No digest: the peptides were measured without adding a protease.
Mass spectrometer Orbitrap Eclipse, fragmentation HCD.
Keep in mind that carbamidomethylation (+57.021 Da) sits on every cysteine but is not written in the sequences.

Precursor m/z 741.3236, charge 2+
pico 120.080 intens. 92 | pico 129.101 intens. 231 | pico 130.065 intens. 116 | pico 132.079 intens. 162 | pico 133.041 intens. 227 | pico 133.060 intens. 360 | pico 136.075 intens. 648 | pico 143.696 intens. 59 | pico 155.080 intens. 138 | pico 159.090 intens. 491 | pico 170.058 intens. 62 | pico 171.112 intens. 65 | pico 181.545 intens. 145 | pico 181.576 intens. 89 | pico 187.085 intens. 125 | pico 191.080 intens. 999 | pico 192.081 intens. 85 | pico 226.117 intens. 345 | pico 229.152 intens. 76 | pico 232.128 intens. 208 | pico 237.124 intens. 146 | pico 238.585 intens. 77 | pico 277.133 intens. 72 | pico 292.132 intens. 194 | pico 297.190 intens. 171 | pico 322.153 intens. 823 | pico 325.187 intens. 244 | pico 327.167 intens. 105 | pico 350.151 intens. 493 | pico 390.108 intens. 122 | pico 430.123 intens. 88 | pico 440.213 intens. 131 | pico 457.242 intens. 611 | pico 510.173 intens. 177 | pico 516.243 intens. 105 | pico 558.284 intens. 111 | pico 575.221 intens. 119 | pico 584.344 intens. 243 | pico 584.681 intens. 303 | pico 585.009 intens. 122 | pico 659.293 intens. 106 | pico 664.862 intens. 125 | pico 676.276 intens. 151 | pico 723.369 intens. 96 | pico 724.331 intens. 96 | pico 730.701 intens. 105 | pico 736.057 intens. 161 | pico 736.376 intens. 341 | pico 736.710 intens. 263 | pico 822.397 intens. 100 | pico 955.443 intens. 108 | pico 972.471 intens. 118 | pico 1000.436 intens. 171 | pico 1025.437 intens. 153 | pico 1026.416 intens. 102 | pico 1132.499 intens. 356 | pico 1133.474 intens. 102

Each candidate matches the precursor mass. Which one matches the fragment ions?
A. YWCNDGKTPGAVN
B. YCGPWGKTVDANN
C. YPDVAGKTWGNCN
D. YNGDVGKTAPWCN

A, which is YWCNDGKTPGAVN. b and y ions with a match: 8 for A, 1 for B, 1 for C and 1 for D.

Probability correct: 0.99
Assigned peaks:
immonium C(cam)	133.041
y1+	133.060
immonium Y	136.075
immonium W	159.090
int. PGA	226.117
y2+	232.128
a2+	322.153
int. PGAV	325.187
int. TPGA	327.167
b2+	350.151
int. CND	390.108
y5-NH3+	440.213
y5+	457.242
b3+	510.173
y6+	558.284
y10-NH3+	955.443
y10+	972.471
y11+	1132.499